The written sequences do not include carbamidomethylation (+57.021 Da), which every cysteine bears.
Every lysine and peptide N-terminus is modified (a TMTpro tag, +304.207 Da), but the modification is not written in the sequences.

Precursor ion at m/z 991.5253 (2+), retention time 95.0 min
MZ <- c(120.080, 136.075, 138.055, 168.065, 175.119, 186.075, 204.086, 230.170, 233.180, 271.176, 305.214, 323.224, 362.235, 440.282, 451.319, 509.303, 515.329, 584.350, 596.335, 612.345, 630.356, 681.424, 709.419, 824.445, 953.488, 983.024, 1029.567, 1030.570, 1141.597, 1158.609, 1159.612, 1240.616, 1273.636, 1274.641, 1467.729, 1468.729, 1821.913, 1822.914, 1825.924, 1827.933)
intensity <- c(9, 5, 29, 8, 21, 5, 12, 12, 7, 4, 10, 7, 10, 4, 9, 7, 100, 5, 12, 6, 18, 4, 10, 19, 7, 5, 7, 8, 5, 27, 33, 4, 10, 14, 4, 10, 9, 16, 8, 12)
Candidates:
#1 GFSLDEATNLN(deam)GGLLR, probability 0.99
Modified residues: deamidation on N11 | Elemental formula: C80[13C]7H141N21[15N]2O29 | Precursor error: -4.1 ppm | Share of listed intensity explained: 65% | Cleavages seen: 9 of 15 | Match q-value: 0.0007 | Protein match: Inter-alpha-trypsin inhibitor heavy chain H1 (ITIH1, P19827) | Residues: 361-376 | Residues whose order the peaks leave open: A7-L10, G12-L15
Explained peaks: 120.080 -> Imm-F, 175.119 -> y1, 271.176 -> y2-NH3, 305.214 -> whole tag, 362.235 -> b1, 509.303 -> b2, 515.329 -> y5, 596.335 -> b3, 630.356 -> y6, 681.424 -> a4, 709.419 -> b4, 824.445 -> b5, 953.488 -> b6, 1029.567 -> y10, 1030.570 -> y10 isotope, 1158.609 -> y11, 1159.612 -> y11 isotope, 1273.636 -> y12, 1274.641 -> y12 isotope, 1467.729 -> b11

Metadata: The sample under study is from Homo sapiens. Enzyme: trypsin. Data were collected with HCD fragmentation on Orbitrap Exploris 480.